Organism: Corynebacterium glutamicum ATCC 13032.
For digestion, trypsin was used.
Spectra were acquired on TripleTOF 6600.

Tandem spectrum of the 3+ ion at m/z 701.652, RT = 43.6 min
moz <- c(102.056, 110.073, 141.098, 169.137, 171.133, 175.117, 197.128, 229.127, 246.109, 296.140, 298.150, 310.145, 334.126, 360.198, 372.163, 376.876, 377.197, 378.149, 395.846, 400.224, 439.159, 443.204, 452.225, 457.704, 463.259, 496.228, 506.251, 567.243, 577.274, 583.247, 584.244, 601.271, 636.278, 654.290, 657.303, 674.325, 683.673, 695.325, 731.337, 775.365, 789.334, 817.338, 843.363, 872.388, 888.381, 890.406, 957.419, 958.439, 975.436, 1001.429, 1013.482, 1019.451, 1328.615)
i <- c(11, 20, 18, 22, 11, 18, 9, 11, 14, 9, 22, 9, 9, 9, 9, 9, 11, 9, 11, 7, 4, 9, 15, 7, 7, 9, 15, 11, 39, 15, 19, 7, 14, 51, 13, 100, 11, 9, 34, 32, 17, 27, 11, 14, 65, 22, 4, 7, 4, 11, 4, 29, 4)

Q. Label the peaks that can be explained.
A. 175.12 (y1) | 377.20 (y3) | 577.27 (y5) | 674.33 (y6) | 775.37 (y7) | 890.41 (y8) | 1019.45 (y9) | 583.25 (b6) | 654.29 (b7) | 817.34 (b8) | 888.38 (b9) | 229.13 (y2-NH3) | 657.30 (y6-NH3) | 872.39 (y8-H2O) | 1001.43 (y9-H2O) | 636.28 (b7-H2O) | 197.13 (internal PV) | 372.16 (internal HAY) | 443.20 (internal HAYA) | 102.06 (immonium E) | 110.07 (immonium H)

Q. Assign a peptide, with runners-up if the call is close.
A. SDGSVHAYAPVEDTPAEMAR
How sure: firm
Competing matches: n/a

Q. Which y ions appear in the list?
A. y1, y3, y5, y6, y7, y8 and y9.

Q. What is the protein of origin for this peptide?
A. Uncharacterized BCR (Cgl2819, Q8NLW7), residues 77 to 96.

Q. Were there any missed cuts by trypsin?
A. Zero.

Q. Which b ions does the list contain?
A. b6, b7, b8 and b9.